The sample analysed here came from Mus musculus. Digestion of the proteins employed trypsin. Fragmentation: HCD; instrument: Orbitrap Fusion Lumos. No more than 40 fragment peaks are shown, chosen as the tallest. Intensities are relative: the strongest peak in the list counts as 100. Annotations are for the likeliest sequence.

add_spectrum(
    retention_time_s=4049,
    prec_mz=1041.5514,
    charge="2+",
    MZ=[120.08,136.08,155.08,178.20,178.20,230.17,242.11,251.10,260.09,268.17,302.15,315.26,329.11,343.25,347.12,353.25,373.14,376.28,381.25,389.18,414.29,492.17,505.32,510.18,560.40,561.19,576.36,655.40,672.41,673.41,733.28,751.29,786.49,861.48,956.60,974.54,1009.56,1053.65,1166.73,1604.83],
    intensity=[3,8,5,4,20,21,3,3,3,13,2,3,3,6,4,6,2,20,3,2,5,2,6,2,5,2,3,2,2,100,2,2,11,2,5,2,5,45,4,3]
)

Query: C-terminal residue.
Lysine (K).

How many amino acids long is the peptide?
Its length is 18 residues.

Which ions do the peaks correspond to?
120.08 [immonium F]; 136.08 [immonium Y]; 155.08 [int(PG)]; 230.17 [intact tag]; 251.10 [int(YS)]; 260.09 [int(SGD)]; 268.17 [int(LPG)]; 329.11 [b(4)-H2O]; 347.12 [b(4)]; 376.28 [y(1)]; 381.25 [int(LPGL)]; 492.17 [b(5)-H2O]; 505.32 [y(2)]; 510.18 [b(5)]; 576.36 [y(3)]; 655.40 [y(4)-H2O]; 673.41 [y(4)]; 751.29 [b(8)-H2O]; 786.49 [y(5)]; 956.60 [y(7)]; 1053.65 [y(8)]; 1166.73 [y(9)]

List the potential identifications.
SSGDYSATFLPGLIPAEK(tmt)
Reliability: very high
Not ruled out: -

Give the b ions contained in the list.
b4 and b5.

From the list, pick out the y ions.
y1, y2, y3, y4, y5, y7, y8 and y9.

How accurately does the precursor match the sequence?
Taking 1041.5515 as the calculated m/z, the error equals -0.1 ppm.